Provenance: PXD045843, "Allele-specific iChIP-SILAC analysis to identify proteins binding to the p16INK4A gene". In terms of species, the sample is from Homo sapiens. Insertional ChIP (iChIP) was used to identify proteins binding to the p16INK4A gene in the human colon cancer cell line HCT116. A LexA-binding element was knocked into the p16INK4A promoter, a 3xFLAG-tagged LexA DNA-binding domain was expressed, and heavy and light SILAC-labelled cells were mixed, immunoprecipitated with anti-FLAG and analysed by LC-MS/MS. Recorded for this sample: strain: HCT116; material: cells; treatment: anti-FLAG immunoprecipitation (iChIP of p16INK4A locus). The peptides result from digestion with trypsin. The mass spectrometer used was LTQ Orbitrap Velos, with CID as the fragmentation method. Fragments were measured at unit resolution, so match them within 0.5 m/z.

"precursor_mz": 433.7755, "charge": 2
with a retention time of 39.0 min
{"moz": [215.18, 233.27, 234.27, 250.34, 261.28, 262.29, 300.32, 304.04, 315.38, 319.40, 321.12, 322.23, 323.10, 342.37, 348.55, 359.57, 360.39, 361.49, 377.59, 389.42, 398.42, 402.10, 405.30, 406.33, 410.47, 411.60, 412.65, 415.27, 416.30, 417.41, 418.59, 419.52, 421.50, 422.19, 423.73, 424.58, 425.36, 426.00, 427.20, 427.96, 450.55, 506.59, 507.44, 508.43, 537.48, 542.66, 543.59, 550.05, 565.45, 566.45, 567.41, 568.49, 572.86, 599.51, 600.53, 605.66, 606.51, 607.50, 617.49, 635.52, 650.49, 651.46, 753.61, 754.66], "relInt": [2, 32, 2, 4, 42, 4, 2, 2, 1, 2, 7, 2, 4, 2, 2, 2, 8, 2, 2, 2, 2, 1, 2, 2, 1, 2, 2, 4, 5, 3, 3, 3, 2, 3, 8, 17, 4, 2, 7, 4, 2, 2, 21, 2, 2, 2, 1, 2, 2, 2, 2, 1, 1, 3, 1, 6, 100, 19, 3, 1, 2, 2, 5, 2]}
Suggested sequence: LFVGSIPK[+6.0201]
Confidence: highly likely, 95%
Mass error: -0.5 ppm; Intensity explained: 68%; Cleavages seen: 5 of 7; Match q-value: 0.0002; Observed mass: 865.536 Da
Ions assigned:
* 233.27 = a2
* 250.34 = y2
* 261.28 = b2
* 360.39 = b3
* 361.49 = b3 M+1
* 389.42 = a4
* 417.41 = b4
* 424.58 = precursor-H2O^2+
* 507.44 = y5
* 508.43 = y5 M+1
* 599.51 = b6-H2O
* 606.51 = y6
* 607.50 = y6 M+1
* 617.49 = b6
* 753.61 = y7
* 754.66 = y7 M+1